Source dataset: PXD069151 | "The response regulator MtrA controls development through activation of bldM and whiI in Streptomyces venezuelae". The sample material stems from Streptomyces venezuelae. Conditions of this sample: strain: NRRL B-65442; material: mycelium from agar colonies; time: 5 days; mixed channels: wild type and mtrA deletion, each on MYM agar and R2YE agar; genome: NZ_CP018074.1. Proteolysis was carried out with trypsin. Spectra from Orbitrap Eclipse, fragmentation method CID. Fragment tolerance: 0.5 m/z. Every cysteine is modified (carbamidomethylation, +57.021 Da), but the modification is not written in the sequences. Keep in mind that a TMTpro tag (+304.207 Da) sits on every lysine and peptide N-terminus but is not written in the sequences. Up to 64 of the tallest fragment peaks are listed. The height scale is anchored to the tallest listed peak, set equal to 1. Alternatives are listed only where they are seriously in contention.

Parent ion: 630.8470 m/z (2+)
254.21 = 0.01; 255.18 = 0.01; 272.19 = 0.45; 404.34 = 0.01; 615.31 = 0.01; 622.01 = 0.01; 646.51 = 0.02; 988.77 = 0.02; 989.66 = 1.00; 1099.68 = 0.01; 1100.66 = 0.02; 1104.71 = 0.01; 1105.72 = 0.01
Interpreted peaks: y2 +PR = 272.19, b1 +V = 404.34, b3 +IE = 646.51, b7 = 989.66, y2-H2O = 254.21, y2-NH3 = 255.18
Candidate: VIEGGNDPR, probability 90%
Modifications: only the fixed ones
Matched intensity: 93%
Cleavages seen: 3 of 8
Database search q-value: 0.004
Precursor neutral mass: 1259.679 Da
Order not shown by the fragments: I2-E3, G4-D7, P8-R9